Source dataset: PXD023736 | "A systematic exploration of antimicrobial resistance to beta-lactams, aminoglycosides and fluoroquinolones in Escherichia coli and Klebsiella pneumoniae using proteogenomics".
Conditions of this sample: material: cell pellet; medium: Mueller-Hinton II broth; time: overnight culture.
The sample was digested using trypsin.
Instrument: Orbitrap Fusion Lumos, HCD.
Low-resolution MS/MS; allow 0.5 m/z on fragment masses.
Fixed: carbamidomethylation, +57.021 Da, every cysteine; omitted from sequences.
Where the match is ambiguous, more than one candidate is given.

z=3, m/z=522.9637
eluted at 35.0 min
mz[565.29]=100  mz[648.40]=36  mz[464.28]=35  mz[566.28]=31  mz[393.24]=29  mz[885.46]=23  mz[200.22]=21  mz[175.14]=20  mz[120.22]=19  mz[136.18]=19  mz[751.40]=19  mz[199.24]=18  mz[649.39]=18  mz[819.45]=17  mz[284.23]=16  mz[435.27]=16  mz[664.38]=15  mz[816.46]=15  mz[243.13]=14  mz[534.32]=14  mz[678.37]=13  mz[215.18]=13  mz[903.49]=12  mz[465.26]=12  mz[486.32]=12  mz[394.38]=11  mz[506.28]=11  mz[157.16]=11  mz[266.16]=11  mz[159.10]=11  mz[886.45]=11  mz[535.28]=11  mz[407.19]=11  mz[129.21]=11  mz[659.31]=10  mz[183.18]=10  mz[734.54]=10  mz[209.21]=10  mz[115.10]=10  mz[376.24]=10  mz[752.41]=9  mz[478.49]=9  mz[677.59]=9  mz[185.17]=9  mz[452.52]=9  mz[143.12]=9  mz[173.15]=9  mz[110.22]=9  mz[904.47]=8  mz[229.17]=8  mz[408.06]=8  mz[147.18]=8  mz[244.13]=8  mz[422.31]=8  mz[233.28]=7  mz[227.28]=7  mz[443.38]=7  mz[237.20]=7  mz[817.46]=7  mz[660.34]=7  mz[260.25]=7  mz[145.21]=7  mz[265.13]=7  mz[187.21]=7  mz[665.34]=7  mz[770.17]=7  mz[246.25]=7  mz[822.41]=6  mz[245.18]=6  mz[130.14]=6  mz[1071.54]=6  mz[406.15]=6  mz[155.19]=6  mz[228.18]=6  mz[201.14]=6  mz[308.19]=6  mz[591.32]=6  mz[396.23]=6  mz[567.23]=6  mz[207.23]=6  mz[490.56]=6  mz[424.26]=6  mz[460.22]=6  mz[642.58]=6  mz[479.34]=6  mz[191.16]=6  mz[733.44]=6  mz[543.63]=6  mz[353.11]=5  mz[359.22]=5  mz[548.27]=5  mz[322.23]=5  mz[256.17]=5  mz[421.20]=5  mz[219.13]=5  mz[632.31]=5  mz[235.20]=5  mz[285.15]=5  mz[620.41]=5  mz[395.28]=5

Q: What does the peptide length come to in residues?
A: It has 16 residues.

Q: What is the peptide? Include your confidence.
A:
1. LIAHVGGPASVTAFAR: almost certain

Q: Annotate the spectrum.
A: immonium F 120.22 | y1 175.14 | a2 199.24 | b2-H2O 209.21 | b2 227.28 | y2-NH3 229.17 | y2 246.25 | y3-NH3 or y7^2+ 376.24 | y3 393.24 | b4 435.27 | b10^2+ 452.52 | y9^2+ 460.22 | y4 464.28 | y4 iso1 465.26 | b5 534.32 | y5-NH3 548.27 | y5 565.29 | y5 iso1 566.28 | b6 591.32 | a7 620.41 | b7 648.40 | b7 iso1 649.39 | y6 664.38 | y6 iso1 665.34 | y7-H2O 733.44 | y7 751.40 | y7 iso1 752.41 | b9 816.46 | b9 iso1 817.46 | y8 822.41 | b10-H2O 885.46 | b10-H2O iso1 886.45 | b10 903.49 | b10 iso1 904.47